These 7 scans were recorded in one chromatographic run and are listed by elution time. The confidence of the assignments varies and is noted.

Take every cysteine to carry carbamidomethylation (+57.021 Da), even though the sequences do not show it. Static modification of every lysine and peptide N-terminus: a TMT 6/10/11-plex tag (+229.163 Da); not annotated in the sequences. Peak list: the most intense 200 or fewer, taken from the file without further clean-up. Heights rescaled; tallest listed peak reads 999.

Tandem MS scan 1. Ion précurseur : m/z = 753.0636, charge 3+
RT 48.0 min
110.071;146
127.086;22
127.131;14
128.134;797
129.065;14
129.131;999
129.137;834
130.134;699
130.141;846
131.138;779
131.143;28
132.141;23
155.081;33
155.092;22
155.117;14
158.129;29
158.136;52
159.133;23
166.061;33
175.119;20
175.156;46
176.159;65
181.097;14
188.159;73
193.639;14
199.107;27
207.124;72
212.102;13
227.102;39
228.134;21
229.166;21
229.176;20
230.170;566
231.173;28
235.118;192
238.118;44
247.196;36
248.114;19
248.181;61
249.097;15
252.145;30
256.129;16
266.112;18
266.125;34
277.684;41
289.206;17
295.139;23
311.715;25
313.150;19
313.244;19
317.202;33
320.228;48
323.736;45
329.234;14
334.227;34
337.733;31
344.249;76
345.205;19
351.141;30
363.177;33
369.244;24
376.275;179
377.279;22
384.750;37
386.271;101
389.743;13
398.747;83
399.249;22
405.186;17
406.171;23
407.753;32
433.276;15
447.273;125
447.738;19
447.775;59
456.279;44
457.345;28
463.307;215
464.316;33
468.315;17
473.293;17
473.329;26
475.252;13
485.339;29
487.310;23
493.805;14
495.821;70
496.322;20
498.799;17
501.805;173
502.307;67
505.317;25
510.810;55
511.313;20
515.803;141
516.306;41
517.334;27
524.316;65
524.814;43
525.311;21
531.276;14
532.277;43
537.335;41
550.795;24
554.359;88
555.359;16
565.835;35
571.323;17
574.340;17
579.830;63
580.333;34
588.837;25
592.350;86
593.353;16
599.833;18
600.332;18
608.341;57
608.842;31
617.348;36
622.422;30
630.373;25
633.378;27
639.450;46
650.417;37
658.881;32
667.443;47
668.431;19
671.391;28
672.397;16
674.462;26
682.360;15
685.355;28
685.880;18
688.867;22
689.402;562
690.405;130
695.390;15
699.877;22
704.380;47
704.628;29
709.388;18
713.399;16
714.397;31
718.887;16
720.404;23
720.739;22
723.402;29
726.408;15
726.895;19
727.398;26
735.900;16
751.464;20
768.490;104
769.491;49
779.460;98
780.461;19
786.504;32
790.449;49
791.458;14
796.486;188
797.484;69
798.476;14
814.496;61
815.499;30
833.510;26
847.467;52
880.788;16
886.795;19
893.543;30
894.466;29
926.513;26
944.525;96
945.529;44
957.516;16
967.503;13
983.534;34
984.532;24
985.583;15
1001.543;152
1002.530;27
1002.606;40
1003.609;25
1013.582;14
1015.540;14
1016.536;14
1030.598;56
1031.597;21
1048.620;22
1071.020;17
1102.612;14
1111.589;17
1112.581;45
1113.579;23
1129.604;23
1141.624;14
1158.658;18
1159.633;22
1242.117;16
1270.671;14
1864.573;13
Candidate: RVS[+79.9663]LEPHQGPGTPESK
Probability: 99%
Cleavages seen: 12 of 15; Protein match: Nuclear mitotic apparatus protein 1 (NUMA1, Q14980); Taxon: Homo sapiens
Fragment annotation:
110.07  imm H
127.09  internal-GP-CO
127.13  tag reporter
128.13  tag reporter
129.13  tag reporter
129.14  tag reporter
130.13  tag reporter
130.14  tag reporter
131.14  tag reporter
131.14  tag reporter
132.14  tag reporter M+1
155.08  internal-GP
181.10  internal-TP-H2O
193.64  b1++
199.11  internal-TP
207.12  internal-PH-CO
212.10  internal-GPG
227.10  internal-EP
230.17  intact tag
231.17  intact tag M+1
235.12  internal-PH
238.12  internal-PGT-H2O
256.13  internal-PGT
266.13  internal-HQ
277.68  b3-H3PO4++
313.15  internal-GPGT
334.23  b4-H3PO4++
345.21  y4++
363.18  internal-PHQ
376.28  y1
377.28  y1 M+1
386.27  b1
398.75  b5-H3PO4++
399.25  b5-H3PO4++ M+1
447.27  b6-H3PO4++
447.74  b5++
447.78  b6-H3PO4++ M+1
457.35  a2
463.31  y2
468.32  b2-NH3
485.34  b2
515.80  b7-H3PO4++
516.31  b7-H3PO4++ M+1
554.36  b3-H3PO4
555.36  b3-H3PO4 M+1
574.34  y3-H2O
579.83  b8-H3PO4++
580.33  b8-H3PO4++ M+1
592.35  y3
593.35  y3 M+1
608.34  b9-H3PO4++
608.84  b9-H3PO4++ M+1
667.44  b4-H3PO4
671.39  y4-H2O
672.40  y4-H2O M+1
682.36  y11++
689.40  y4
690.41  y4 M+1
720.40  p-H3PO4+++
720.74  p-H3PO4+++ M+1
735.90  b12-H3PO4++
790.45  y5
791.46  y5 M+1
796.49  b5-H3PO4
797.48  b5-H3PO4 M+1
847.47  y6
893.54  b6-H3PO4
894.47  b5
926.51  y7-H2O
944.53  y7
945.53  y7 M+1
983.53  y8-H2O
984.53  y8-H2O M+1
1001.54  y8
1030.60  b7-H3PO4
1031.60  b7-H3PO4 M+1
1111.59  y9-H2O
1112.58  y9-NH3
1113.58  y9-NH3 M+1
1129.60  y9
1158.66  b8-H3PO4

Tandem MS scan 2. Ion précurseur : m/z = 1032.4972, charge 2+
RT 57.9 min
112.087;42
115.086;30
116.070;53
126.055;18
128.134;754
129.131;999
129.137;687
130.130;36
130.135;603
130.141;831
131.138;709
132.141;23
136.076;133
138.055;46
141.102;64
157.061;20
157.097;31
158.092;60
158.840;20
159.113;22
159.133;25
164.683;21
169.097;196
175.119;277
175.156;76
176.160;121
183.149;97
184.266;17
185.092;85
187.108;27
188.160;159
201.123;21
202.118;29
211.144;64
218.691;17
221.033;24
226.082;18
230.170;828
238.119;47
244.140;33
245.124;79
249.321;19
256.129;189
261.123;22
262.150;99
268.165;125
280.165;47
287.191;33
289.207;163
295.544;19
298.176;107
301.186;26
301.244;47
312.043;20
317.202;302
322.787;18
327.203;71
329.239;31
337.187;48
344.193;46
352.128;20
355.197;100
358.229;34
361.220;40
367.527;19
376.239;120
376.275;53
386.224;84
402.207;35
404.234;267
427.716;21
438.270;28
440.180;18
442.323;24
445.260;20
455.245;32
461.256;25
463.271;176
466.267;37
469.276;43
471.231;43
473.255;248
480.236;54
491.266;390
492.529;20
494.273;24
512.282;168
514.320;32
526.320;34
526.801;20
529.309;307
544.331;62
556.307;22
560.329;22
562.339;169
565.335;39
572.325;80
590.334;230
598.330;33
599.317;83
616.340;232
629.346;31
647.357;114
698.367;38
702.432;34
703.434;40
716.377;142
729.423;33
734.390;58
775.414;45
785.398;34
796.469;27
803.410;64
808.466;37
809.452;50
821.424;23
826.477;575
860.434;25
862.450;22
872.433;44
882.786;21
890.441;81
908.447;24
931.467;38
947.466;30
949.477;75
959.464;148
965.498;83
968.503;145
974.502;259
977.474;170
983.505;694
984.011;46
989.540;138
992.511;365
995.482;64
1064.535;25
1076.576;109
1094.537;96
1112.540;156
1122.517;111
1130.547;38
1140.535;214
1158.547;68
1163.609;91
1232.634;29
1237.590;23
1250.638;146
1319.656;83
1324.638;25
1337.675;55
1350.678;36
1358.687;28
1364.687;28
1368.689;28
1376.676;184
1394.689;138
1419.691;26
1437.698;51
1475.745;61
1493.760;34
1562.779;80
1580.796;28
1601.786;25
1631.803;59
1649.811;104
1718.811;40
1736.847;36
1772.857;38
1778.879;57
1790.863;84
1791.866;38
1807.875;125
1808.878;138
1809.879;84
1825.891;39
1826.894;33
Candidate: SSSVGS[+79.9663]SSSYPISPAVSR
Probability: 65%
Close rivals: SSSVGSS[+79.9663]SSYPISPAVSR (30%)
The peaks do not settle the modification site.
Protein match: Plectin (PLEC, Q15149); Taxon: Homo sapiens
Fragment annotation, taking the likeliest candidate:
112.09  imm R-NH3
128.13  tag reporter
129.13  tag reporter
129.14  tag reporter
130.13  tag reporter
130.14  tag reporter
130.14  tag reporter
131.14  tag reporter
132.14  tag reporter M+1
136.08  imm Y
141.10  internal-PA-CO
157.10  internal-VG
158.09  y1-NH3
159.11  internal-SV-CO
169.10  internal-PA
175.12  y1
183.15  internal-PI-CO
185.09  internal-SP
187.11  internal-SV
201.12  internal-IS
211.14  internal-PI
230.17  intact tag
238.12  internal-SPA-H2O
244.14  y2-H2O
245.12  y2-NH3
256.13  internal-SPA
261.12  internal-YP
262.15  y2
268.17  internal-PAV
280.17  internal-PIS-H2O
289.21  a1
298.18  internal-PIS
317.20  b1
344.19  y3-NH3
355.20  internal-SPAV
361.22  y3
376.24  a2
386.22  b2-H2O
404.23  b2
463.27  a3
466.27  internal-PISPA
473.26  b3-H2O
491.27  b3
512.28  y5-NH3
529.31  y5
562.34  a4
565.34  internal-PISPAV
572.33  b4-H2O
590.33  b4
598.33  y6-H2O
599.32  y6-NH3
616.34  y6
629.35  b5-H2O
647.36  b5
716.38  b6-H3PO4
729.42  y7
803.41  b7-H3PO4
808.47  y8-H2O
809.45  y8-NH3
826.48  y8
890.44  b8-H3PO4
977.47  b9-H3PO4
983.51  p-H3PO4++
984.01  p-H3PO4++ M+1
989.54  y9
1076.58  y10
1140.54  b10-H3PO4
1163.61  y11
1232.63  y12-H2O
1237.59  b11-H3PO4
1250.64  y12
1319.66  y13-H3PO4
1350.68  b12-H3PO4
1376.68  y14-H3PO4
1437.70  b13-H3PO4
1475.75  y15-H3PO4
1562.78  y16-H3PO4
1649.81  y17-H3PO4

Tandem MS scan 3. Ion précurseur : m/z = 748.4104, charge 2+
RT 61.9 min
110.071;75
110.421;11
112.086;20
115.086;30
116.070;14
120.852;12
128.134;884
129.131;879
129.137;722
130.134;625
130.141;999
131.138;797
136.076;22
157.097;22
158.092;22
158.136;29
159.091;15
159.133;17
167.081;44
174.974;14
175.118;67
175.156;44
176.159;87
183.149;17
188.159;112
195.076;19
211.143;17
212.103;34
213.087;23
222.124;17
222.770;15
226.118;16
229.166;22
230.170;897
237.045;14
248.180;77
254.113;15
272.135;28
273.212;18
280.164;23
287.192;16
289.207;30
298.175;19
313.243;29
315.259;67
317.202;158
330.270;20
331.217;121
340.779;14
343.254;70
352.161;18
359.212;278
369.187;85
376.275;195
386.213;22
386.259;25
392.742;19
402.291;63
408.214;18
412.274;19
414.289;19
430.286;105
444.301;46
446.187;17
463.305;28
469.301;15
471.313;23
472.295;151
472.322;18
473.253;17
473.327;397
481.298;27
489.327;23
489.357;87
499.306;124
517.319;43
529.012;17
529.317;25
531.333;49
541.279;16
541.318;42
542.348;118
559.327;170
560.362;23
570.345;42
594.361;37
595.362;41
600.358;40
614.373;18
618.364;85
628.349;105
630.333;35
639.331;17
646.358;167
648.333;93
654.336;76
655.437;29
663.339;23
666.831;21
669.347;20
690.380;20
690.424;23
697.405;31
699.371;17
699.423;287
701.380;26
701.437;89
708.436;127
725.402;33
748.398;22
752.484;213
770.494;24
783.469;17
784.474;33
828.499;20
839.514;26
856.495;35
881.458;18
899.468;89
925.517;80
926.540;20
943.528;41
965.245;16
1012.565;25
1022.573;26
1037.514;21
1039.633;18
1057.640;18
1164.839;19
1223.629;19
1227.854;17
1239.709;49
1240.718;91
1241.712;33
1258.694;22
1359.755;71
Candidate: ELSSPIS[+79.9663]PK
Probability: 99%
Cleavages seen: 7 of 8; Protein match: Microtubule-associated protein 1A (MAP1A, P78559); Taxon: Homo sapiens
Fragment annotation:
128.13  tag reporter
129.13  tag reporter
129.14  tag reporter
130.13  tag reporter
130.14  tag reporter
131.14  tag reporter
230.17  intact tag
280.16  internal-SPI-H2O
298.18  internal-SPI
331.22  a1
359.21  b1
376.28  y1
444.30  a2
472.30  b2
473.33  y2
531.33  a3
541.32  b3-H2O
542.35  y3-H3PO4
559.33  b3
618.36  a4
628.35  b4-H2O
646.36  b4
655.44  y4-H3PO4
699.42  p-H3PO4++
725.40  b5-H2O
752.48  y5-H3PO4
828.50  a6
839.51  y6-H3PO4
856.50  b6
925.52  b7-H3PO4
926.54  y7-H3PO4
1022.57  b8-H3PO4
1039.63  y8-H3PO4

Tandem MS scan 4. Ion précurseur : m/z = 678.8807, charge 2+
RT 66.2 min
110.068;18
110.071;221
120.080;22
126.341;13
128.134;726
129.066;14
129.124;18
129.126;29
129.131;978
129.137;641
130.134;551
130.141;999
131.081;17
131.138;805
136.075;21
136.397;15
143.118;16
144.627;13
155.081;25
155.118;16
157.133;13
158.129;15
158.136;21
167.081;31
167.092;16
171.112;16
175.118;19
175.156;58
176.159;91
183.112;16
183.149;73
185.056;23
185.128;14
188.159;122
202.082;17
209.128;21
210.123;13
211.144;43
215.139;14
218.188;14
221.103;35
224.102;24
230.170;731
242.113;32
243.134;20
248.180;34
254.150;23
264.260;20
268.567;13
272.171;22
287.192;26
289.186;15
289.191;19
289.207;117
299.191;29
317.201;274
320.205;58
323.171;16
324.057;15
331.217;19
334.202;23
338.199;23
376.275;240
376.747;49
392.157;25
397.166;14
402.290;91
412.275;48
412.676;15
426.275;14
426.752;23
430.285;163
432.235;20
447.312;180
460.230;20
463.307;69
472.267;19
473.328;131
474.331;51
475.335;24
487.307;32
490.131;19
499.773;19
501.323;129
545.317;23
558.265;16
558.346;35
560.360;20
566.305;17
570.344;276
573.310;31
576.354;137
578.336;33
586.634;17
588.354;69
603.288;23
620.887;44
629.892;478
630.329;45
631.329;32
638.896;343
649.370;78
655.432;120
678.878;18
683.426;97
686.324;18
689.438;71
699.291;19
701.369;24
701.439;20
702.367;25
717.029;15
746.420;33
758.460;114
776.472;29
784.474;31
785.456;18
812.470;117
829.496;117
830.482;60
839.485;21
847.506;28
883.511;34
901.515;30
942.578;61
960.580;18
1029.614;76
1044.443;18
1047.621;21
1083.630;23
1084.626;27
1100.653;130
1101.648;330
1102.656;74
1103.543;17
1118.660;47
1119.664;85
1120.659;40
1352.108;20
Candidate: SLAS[+79.9663]IEAK
Probability: 99%
Cleavages seen: 7 of 7; Protein match: Protein ITPRID2 (ITPRID2, P28290); Taxon: Homo sapiens
Fragment annotation:
128.13  tag reporter
129.12  tag reporter
129.13  tag reporter
129.13  tag reporter
129.14  tag reporter
130.13  tag reporter
130.14  tag reporter
131.14  tag reporter
157.13  internal-LA-CO
185.13  internal-LA
215.14  internal-IE-CO
230.17  intact tag
243.13  internal-IE
289.21  a1
317.20  b1
376.28  y1
402.29  a2
412.28  b2-H2O
430.29  b2
447.31  y2
473.33  a3
474.33  a3 M+1
475.34  a3 M+2
501.32  b3
558.35  y3-H2O
570.34  b4-H3PO4
576.35  y3
629.89  p-H3PO4++
678.88  p++
683.43  b5-H3PO4
689.44  y4
758.46  y5-H3PO4
812.47  b6-H3PO4
829.50  y6-H3PO4
883.51  b7-H3PO4
942.58  y7-H3PO4

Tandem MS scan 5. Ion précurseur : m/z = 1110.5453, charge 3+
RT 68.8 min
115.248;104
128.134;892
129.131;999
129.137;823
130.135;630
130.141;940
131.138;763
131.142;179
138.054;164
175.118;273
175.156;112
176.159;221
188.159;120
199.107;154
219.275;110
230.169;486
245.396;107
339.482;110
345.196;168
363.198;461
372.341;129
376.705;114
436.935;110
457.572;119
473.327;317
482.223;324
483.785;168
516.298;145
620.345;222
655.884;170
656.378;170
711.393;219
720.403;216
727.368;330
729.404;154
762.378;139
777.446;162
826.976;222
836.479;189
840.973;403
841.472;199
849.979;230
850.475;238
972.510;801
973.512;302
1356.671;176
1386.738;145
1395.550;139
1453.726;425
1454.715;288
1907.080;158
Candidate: DGRGS[+79.9663]EKS[+79.9663]VTIQPPTGEPLLGNDSTR
Probability: 35%
Close rivals: DGRGS[+79.9663]EKSVT[+79.9663]IQPPTGEPLLGNDSTR (25%); DGRGSEKS[+79.9663]VT[+79.9663]IQPPTGEPLLGNDSTR (25%)
The peaks do not settle the modification site.
Protein match: Vang-like protein 1 (VANGL1, Q8TAA9); Taxon: Homo sapiens
Fragment annotation, taking the likeliest candidate:
128.13  tag reporter
129.13  tag reporter
129.14  tag reporter
130.14  tag reporter
130.14  tag reporter
131.14  tag reporter
131.14  tag reporter
175.12  y1
230.17  intact tag
345.20  b1
363.20  y3
482.22  internal-PPTGE
727.37  y14++
762.38  y7
972.51  y9
973.51  y9 M+1
1356.67  y13
1453.73  y14

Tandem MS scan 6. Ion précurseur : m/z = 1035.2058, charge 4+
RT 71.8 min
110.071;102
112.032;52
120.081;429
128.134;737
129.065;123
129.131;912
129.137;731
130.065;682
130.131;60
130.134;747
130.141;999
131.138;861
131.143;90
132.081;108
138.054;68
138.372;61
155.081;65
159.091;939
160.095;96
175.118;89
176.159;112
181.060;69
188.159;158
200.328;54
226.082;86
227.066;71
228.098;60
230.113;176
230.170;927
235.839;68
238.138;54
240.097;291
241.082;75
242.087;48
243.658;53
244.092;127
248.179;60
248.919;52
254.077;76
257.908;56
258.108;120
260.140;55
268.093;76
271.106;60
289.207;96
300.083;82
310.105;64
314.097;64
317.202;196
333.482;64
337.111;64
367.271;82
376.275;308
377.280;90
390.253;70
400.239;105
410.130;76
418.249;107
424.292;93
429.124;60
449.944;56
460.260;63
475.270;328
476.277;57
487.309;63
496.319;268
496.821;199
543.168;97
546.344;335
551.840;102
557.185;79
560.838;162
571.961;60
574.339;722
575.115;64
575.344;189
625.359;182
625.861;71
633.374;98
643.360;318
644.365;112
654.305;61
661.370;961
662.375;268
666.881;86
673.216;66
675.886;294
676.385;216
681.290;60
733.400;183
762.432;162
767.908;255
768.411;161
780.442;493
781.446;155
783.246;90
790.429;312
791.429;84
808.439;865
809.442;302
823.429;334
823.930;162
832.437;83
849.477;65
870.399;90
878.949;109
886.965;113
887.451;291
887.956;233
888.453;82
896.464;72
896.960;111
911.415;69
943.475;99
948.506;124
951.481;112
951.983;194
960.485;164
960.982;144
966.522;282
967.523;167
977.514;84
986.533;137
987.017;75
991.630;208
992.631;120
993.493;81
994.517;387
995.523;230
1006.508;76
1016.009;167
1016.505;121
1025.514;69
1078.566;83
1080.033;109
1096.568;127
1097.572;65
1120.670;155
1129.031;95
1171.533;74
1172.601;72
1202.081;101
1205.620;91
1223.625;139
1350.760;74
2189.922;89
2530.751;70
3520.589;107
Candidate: STGVSFWTQDS[+79.9663]DENEQEQQS[+79.9663]DTEEGSNKK
Probability: 95%
Cleavages seen: 16 of 28; Protein match: Protein phosphatase 1 regulatory subunit 12A (PPP1R12A, O14974); Taxon: Homo sapiens
Fragment annotation:
120.08  imm F
128.13  tag reporter
129.13  tag reporter
129.14  tag reporter
130.13  tag reporter
130.13  tag reporter
130.14  tag reporter
131.14  tag reporter
131.14  tag reporter
159.09  imm W
160.10  imm W M+1
230.11  internal-TQ
230.17  intact tag
240.10  internal-EQ-H2O
244.09  internal-QD
258.11  internal-EQ
289.21  a1
317.20  b1
367.27  y2++
376.28  y1
377.28  y1 M+1
390.25  a2
400.24  b2-H2O
418.25  b2
424.29  y3++
475.27  b3
476.28  b3 M+1
487.31  y5-H2O++
496.32  y5++
496.82  y5++ M+1
546.34  a4
560.84  y6++
574.34  b4
575.34  b4 M+1
625.36  y7++
625.86  y7++ M+1
633.37  a5
643.36  b5-H2O
644.37  b5-H2O M+1
661.37  b5
662.38  b5 M+1
666.88  y8-H2O++
675.89  y8++
676.39  y8++ M+1
733.40  y9++
767.91  y10-H3PO4++
768.41  y10-H3PO4++ M+1
780.44  a6
781.45  a6 M+1
790.43  b6-H2O
791.43  b6-H2O M+1
808.44  b6
809.44  b6 M+1
960.49  y13-H3PO4++
960.98  y13-H3PO4++ M+1
966.52  a7
967.52  a7 M+1
991.63  y5
992.63  y5 M+1
994.52  b7
995.52  b7 M+1
1120.67  y6
1129.03  y15-H2O++
1205.62  b9-H2O
1223.63  b9
1350.76  y8

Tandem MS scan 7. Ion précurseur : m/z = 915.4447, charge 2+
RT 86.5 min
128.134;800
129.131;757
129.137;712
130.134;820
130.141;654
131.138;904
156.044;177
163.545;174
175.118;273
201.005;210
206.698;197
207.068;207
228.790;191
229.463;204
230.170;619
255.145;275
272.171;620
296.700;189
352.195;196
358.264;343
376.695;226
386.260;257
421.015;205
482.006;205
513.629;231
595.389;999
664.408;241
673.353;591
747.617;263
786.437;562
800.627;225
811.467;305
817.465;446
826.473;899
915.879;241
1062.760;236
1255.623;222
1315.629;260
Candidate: GVSMS[+79.9663]LPSS[+79.9663]PLLPR
Probability: 65%
Close rivals: GVS[+79.9663]MSLPSS[+79.9663]PLLPR (20%); GVSMS[+79.9663]LPS[+79.9663]SPLLPR (5%); GVSMSLPS[+79.9663]S[+79.9663]PLLPR (5%)
The peaks do not settle the modification site.
Protein match: Protein TANC1 (TANC1, Q9C0D5); Taxon: Homo sapiens
Fragment annotation, taking the likeliest candidate:
128.13  tag reporter
129.13  tag reporter
129.14  tag reporter
130.13  tag reporter
130.14  tag reporter
131.14  tag reporter
175.12  y1
230.17  intact tag
255.15  y2-NH3
272.17  y2
358.26  a2
386.26  b2
595.39  y5
664.41  y6-H3PO4
673.35  b5-H3PO4
786.44  b6-H3PO4

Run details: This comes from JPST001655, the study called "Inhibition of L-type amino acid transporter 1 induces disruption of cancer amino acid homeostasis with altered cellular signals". The sample was prepared from Homo sapiens. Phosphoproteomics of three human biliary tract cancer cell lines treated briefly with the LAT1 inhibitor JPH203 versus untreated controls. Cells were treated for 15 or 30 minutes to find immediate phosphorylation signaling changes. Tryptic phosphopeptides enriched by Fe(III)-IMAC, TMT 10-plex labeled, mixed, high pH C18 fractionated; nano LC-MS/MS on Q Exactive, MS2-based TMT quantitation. Sample conditions: material: biliary tract cancer cells; strain: KKU-100; time: 30 min; extract: Fe(III)-IMAC phosphopeptide enrichment. Enzyme: trypsin. Mass spectrometer used: Q Exactive.